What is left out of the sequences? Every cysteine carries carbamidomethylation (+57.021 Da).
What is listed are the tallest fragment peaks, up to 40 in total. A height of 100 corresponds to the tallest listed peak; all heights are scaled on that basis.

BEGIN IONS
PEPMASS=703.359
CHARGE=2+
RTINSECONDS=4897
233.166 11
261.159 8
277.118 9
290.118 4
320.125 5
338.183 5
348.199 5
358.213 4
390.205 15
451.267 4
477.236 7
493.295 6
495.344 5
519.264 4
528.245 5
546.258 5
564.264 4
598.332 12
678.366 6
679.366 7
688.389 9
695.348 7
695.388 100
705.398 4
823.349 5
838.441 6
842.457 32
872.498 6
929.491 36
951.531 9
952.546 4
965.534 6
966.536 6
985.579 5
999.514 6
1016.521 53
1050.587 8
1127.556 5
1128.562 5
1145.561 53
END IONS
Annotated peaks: {"338.18": "y2", "451.27": "y3", "598.33": "y4", "695.39": "y5", "348.20": "y5^2", "842.46": "y6", "929.49": "y7", "1016.52": "y8", "1145.56": "y9", "261.16": "b2", "390.21": "b3", "477.24": "b4", "564.26": "b5", "678.37": "y5-NH3", "1127.56": "y9-H2O", "546.26": "b5-H2O", "233.17": "a2", "277.12": "int. FE", "358.21": "int. PFI", "1128.56": "y9-H2O+i"}
Suggested sequence: LFESSFPFIYR
Certainty: 99%
PTMs: none
Theoretical neutral mass: 1404.7078 Da
Matched intensity: 76%
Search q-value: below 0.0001
Measured neutral mass: 1404.703 Da

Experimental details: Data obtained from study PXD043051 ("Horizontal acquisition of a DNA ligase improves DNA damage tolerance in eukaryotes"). Organism of origin: Adineta vaga. Recorded for this sample: material: whole animal soluble protein extract. The digestion used trypsin. Instrument: timsTOF Pro.